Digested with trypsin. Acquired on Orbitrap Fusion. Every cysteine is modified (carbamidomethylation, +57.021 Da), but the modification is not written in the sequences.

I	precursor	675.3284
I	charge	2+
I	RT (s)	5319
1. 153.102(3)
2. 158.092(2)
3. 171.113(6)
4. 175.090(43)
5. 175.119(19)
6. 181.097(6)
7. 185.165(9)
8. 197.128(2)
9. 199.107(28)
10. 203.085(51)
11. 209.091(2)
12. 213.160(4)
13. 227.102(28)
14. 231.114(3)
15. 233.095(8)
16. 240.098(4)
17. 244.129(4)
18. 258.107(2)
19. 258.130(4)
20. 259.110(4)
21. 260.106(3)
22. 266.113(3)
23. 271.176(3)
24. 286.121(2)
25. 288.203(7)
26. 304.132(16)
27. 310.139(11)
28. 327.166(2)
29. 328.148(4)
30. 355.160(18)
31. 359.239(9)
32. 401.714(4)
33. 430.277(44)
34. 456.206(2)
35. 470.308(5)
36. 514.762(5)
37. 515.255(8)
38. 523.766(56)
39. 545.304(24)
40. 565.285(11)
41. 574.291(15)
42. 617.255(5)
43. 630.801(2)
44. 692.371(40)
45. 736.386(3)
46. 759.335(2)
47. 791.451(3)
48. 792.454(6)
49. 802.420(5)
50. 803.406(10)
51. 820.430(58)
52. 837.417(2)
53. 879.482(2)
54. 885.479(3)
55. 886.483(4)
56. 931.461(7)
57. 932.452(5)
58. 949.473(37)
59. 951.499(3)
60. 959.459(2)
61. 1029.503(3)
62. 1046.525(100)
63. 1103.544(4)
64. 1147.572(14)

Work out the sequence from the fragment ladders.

The neutral mass is 1348.642 Da for the 2+ precursor at m/z 675.3284.

With water plus a proton (19.018) as the starting point, the y ladder from the C-terminus reads:
y1 175.119: +156.101 = R
y2 288.203: +113.084 = L/I
y3 359.239: +71.036 = A
y4 430.277: +71.038 = A
y5 545.304: +115.027 = D
y6 692.371: +147.067 = F
y7 820.430: +128.059 = Q
y8 949.473: +129.043 = E
y9 1046.525: +97.052 = P
y10 1147.572: +101.047 = T
What remains between the final y ion and the whole peptide (MH+)? 202.08 = a gap that fits A + M, or D + S, or T + T (order open)

Reading from the N-terminal end, the b series starts at a proton (1.007):
b2 203.085: +202.078 = a gap that fits A + M, or D + S, or T + T (order open)
b3 304.132: +101.047 = T

Reading, N- to C-terminus: <202.078>TPEQFDAALR (unresolved stretches are given as masses). L is written for L/I.

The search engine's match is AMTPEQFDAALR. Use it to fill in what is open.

202.078 = AM (calculated 202.078)
The whole peptide comes to 1348.645 Da, against 1348.642 measured.

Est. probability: 99%
Fragment annotation:
| m/z | ion |
|---|---|
| 158.092 | y1-NH3 |
| 171.113 | TP-CO internal |
| 175.090 | a2 |
| 175.119 | y1 |
| 181.097 | TP-H2O internal |
| 199.107 | TP internal |
| 203.085 | b2 |
| 209.091 | PE-H2O internal |
| 227.102 | PE internal |
| 233.095 | MT internal |
| 240.098 | EQ-H2O internal |
| 258.107 | EQ internal |
| 271.176 | y2-NH3 |
| 286.121 | b3-H2O |
| 288.203 | y2 |
| 304.132 | b3 |
| 310.139 | TPE-H2O internal |
| 328.148 | TPE internal |
| 355.160 | PEQ internal |
| 359.239 | y3 |
| 401.714 | y7-H2O++ |
| 430.277 | y4 |
| 456.206 | TPEQ internal |
| 514.762 | y9-H2O++ |
| 515.255 | y9-NH3++ |
| 523.766 | y9++ |
| 545.304 | y5 |
| 565.285 | y10-H2O++ |
| 574.291 | y10++ |
| 617.255 | PEQFD internal |
| 630.801 | y11-H2O++ |
| 692.371 | y6 |
| 802.420 | y7-H2O |
| 803.406 | y7-NH3 |
| 820.430 | y7 |
| 931.461 | y8-H2O |
| 932.452 | y8-NH3 |
| 949.473 | y8 |
| 1029.503 | y9-NH3 |
| 1046.525 | y9 |
| 1147.572 | y10 |